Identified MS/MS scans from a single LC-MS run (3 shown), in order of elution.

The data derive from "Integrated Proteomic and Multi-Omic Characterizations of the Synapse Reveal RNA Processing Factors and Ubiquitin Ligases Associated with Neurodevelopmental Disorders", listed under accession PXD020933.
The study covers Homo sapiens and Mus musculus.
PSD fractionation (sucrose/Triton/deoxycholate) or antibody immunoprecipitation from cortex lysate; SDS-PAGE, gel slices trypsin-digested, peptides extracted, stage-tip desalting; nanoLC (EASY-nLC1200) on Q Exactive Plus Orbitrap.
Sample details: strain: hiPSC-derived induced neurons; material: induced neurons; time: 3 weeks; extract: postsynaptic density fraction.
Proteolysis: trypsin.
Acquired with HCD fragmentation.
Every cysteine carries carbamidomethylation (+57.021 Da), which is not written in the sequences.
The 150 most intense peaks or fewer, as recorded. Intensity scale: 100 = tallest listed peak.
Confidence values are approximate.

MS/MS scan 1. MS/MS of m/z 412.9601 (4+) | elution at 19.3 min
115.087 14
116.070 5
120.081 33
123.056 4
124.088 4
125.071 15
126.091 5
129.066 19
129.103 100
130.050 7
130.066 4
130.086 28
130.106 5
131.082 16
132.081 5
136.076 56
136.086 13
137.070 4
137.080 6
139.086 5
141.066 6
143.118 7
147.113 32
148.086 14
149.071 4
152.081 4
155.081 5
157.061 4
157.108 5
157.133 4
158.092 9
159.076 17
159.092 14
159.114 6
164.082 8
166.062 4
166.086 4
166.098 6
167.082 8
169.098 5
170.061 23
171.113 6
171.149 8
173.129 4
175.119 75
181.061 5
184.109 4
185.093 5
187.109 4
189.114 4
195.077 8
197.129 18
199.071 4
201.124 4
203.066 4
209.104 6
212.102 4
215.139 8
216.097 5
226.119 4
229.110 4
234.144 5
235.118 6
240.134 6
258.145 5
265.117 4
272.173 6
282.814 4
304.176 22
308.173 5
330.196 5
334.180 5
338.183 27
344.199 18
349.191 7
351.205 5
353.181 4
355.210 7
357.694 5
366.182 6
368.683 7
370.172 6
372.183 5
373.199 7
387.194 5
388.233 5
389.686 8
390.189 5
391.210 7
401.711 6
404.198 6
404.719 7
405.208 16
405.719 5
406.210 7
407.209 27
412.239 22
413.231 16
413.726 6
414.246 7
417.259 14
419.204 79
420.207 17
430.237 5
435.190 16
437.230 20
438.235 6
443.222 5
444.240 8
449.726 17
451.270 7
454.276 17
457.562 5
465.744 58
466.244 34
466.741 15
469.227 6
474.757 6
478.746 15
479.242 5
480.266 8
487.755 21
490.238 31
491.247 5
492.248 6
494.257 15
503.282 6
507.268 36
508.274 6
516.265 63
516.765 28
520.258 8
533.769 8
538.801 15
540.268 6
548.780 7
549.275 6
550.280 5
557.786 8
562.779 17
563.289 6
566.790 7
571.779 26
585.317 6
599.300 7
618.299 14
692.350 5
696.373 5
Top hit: RFDAQTGADREVQR (99%)
Explained peaks: [(419.20, "b3"), (175.12, "y1"), (516.27, "y9^2"), (465.74, "y8^2"), (466.24, "y8^2 iso1"), (120.08, "immonium F"), (490.24, "b4"), (516.77, "y9^2 iso1"), (571.78, "y10-NH3^2"), (304.18, "b2"), (437.23, "y7^2"), (344.20, "y5^2"), (420.21, "b3 iso1"), (466.74, "y8^2 iso2"), (618.30, "b5"), (158.09, "y1-NH3"), (391.21, "a3"), (401.71, "y6^2"), (550.28, "precursor^3"), (157.11, "y1-H2O"), (387.19, "y10^3")]

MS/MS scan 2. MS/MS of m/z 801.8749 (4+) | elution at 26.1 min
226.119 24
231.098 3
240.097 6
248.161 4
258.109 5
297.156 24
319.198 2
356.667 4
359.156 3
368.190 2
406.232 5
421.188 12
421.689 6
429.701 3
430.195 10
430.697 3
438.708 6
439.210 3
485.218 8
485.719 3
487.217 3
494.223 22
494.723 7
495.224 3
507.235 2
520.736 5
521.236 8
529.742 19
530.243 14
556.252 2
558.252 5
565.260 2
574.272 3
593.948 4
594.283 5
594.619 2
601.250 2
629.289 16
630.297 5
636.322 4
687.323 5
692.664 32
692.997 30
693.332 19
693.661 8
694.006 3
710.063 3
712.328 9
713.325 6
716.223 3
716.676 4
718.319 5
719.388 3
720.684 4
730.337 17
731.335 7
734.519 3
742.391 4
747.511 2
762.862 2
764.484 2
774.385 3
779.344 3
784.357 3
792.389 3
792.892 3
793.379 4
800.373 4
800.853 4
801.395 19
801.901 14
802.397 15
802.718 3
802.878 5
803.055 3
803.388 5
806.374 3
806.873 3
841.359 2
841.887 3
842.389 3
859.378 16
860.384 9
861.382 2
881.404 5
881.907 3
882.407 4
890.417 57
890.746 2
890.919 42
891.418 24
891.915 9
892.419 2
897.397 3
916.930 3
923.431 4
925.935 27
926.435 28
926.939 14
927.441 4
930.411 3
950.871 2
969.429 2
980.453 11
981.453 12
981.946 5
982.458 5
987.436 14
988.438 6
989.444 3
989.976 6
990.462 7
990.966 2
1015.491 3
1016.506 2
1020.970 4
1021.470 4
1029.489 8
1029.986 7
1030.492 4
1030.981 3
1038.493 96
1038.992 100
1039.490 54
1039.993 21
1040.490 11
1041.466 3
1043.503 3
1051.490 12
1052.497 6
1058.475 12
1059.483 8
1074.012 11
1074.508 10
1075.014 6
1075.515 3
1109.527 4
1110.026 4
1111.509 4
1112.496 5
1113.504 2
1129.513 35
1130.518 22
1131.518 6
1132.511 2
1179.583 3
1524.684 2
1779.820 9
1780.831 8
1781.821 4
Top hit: KGEGDAATEQAAPQAPASSEEKAGSAETESATK (99%)
Protein's organism: Homo sapiens
Explained peaks: [(1038.99, "y21^2 iso1"), (1038.49, "y21^2"), (890.42, "y18^2"), (1039.49, "y21^2 iso2"), (890.92, "y18^2 iso1"), (1129.51, "b12"), (692.66, "y21^3"), (693.00, "y21^3 iso1"), (926.44, "y19^2 iso1"), (925.94, "y19^2"), (891.42, "y18^2 iso2"), (226.12, "int PQ"), (297.16, "b3-H2O"), (494.22, "b10^2"), (1130.52, "b12 iso1"), (1039.99, "y21^2 iso3"), (529.74, "b11^2"), (693.33, "y21^3 iso2"), (730.34, "b8"), (859.38, "b9"), (629.29, "b7"), (530.24, "b11^2 iso1"), (926.94, "y19^2 iso2"), (987.44, "b10"), (1058.48, "b11"), (421.19, "b9-H2O^2"), (1051.49, "y11"), (981.45, "y20-NH3^2"), (1074.01, "y22^2"), (980.45, "y10"), (1074.51, "y22^2 iso1"), (430.20, "b9^2"), (712.33, "b8-H2O"), (891.92, "y18^2 iso3"), (860.38, "b9 iso1"), (1779.82, "y18"), (1059.48, "b11 iso1"), (693.66, "y21^3 iso3"), (485.22, "b10-H2O^2"), (1029.49, "y21-H2O^2"), (1780.83, "y18 iso1"), (1029.99, "y21-H2O^2 iso1"), (494.72, "b10^2 iso1"), (731.34, "b8 iso1"), (421.69, "b9-H2O^2 iso1"), (1075.01, "y22^2 iso2"), (240.10, "int EQ-H2O"), (713.33, "b8-H2O iso1"), (988.44, "b10 iso1"), (1131.52, "b12 iso2"), (1052.50, "y11 iso1"), (258.11, "int EQ"), (1112.50, "b12-NH3"), (520.74, "b11-H2O^2"), (594.28, "y18^3 iso1"), (406.23, "y4"), (630.30, "b7 iso1"), (558.25, "b6"), (881.40, "y18-H2O^2"), (636.32, "y6"), (927.44, "y19^2 iso3"), (1109.53, "y23^2"), (248.16, "y2"), (593.95, "y18^3"), (1030.49, "y21-H2O^2 iso2"), (1781.82, "y18 iso2"), (356.67, "b8-H2O^2"), (1110.03, "y23^2 iso1"), (923.43, "y9"), (1111.51, "b12-H2O"), (882.41, "y18-H2O^2 iso2"), (231.10, "int TE"), (842.39, "y17^2 iso1"), (841.89, "y17^2"), (881.91, "y18-H2O^2 iso1"), (359.16, "int TEQ"), (1179.58, "y12"), (430.70, "b9^2 iso1"), (806.87, "y16^2 iso1"), (806.37, "y16^2"), (487.22, "b5"), (916.93, "y19-H2O^2"), (485.72, "b10-H2O^2 iso1"), (989.44, "b10 iso2"), (495.22, "b10^2 iso2"), (1075.52, "y22^2 iso3"), (594.62, "y18^3 iso2"), (601.25, "int PASSEE"), (319.20, "y3"), (969.43, "b10-H2O"), (861.38, "b9 iso2"), (1113.50, "b12-NH3 iso1"), (762.86, "y15^2"), (565.26, "b12^2"), (556.25, "b12-H2O^2")]

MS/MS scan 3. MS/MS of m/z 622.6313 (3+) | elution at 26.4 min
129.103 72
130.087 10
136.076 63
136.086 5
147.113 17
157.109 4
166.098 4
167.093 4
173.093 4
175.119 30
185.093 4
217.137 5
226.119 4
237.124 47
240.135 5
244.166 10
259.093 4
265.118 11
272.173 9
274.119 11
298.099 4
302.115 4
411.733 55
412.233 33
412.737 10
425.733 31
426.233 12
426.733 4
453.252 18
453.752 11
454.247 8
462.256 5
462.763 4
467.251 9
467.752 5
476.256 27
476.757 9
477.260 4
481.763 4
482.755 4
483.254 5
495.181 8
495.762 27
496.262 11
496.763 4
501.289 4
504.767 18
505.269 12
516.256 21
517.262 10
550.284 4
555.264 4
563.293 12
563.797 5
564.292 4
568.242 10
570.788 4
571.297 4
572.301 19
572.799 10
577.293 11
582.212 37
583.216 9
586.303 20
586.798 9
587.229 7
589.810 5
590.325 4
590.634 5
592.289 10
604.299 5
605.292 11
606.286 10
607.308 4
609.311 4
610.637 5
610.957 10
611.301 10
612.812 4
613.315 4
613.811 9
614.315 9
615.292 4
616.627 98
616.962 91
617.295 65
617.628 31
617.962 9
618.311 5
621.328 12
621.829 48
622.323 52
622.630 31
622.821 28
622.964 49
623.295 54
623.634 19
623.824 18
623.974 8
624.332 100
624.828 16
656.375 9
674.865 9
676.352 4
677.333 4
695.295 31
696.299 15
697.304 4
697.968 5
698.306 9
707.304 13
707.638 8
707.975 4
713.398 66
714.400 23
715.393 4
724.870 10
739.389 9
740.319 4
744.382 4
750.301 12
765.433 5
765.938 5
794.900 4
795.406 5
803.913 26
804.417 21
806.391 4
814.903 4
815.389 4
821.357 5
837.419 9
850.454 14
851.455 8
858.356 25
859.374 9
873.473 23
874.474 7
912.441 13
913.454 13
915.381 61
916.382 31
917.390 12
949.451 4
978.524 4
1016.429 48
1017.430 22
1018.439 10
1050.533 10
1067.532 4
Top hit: VSRELAGHTGYLSCCR (99%)
Explained peaks: [(616.63, "precursor-H2O^3"), (616.96, "precursor-H2O^3 iso1"), (713.40, "b7"), (617.30, "precursor-H2O^3 iso2"), (136.08, "immonium Y"), (915.38, "y7"), (623.30, "precursor^3 iso2"), (622.96, "precursor^3 iso1"), (1016.43, "y8"), (582.21, "y4"), (425.73, "b8^2"), (695.30, "y5"), (617.63, "precursor-H2O^3 iso3"), (916.38, "y7 iso1"), (622.63, "precursor^3"), (175.12, "y1"), (495.76, "b10-H2O^2"), (476.26, "b9^2"), (858.36, "y6"), (714.40, "b7 iso1"), (1017.43, "y8 iso1"), (586.30, "b11^2"), (623.63, "precursor^3 iso3"), (504.77, "b10^2"), (696.30, "y5 iso1"), (850.45, "b8"), (917.39, "y7 iso2"), (426.23, "b8^2 iso1"), (505.27, "b10^2 iso1"), (577.29, "b11-H2O^2"), (496.26, "b10-H2O^2 iso1"), (1018.44, "y8 iso2"), (568.24, "y9-H2O^2"), (656.38, "b6"), (476.76, "b9^2 iso1"), (467.25, "b9-H2O^2"), (583.22, "y4 iso1"), (851.46, "b8 iso1"), (495.18, "y3"), (454.25, "b4-H2O"), (467.75, "b9-H2O^2 iso1"), (496.76, "b10-H2O^2 iso2"), (697.30, "y5 iso2"), (157.11, "y1-H2O"), (426.73, "b8^2 iso2"), (477.26, "b9^2 iso2")]